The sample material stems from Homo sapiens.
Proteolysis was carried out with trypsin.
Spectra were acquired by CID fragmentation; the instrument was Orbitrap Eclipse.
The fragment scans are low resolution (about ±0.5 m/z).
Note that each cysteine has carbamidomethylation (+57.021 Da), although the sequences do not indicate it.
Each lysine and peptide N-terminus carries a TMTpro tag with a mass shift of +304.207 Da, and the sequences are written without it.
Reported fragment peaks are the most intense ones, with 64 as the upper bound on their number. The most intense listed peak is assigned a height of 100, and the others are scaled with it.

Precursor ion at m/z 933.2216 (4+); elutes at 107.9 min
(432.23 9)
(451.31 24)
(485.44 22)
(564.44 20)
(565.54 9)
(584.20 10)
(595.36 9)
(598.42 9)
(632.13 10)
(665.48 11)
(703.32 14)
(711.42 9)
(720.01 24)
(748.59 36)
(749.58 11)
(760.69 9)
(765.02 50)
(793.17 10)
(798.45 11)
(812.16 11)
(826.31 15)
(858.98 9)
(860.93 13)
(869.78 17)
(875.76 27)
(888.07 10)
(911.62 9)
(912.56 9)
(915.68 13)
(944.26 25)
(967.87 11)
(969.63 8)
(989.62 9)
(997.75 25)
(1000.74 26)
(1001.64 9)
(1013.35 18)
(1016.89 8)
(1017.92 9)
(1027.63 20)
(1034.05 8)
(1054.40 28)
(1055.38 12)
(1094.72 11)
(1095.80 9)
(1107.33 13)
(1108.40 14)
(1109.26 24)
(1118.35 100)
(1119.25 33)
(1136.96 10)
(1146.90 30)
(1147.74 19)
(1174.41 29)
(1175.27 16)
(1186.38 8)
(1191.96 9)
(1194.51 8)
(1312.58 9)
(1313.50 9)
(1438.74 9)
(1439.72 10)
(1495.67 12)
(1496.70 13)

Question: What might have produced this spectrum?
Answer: MTKPPVQEMVDELQGPFSYDFSYWAR
Confidence in the match: 99%
Close rivals: none found

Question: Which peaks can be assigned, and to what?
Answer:
ion	m/z
y3+	432.23
b3++	485.44
y4+	595.36
b6++	632.13
y11++	720.01
y12++	748.59
b8++	760.69
b10++	875.76
y7+	944.26
b3+	969.63
b12++	997.75
b13++	1054.40
y8+	1107.33
b14-H2O++	1109.26
b14++	1118.35
b15++	1146.90
y9+	1194.51
b18++	1312.58
y11+	1438.74
y11+ iso1	1439.72
y12+	1495.67
y12+ iso1	1496.70

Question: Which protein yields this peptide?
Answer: BOS complex subunit NOMO1 (NOMO1, Q15155), residues 733 to 758; it is shared, with other genes numbering 2.

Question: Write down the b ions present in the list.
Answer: b3, b6, b8, b10, b12, b13, b14, b15 and b18.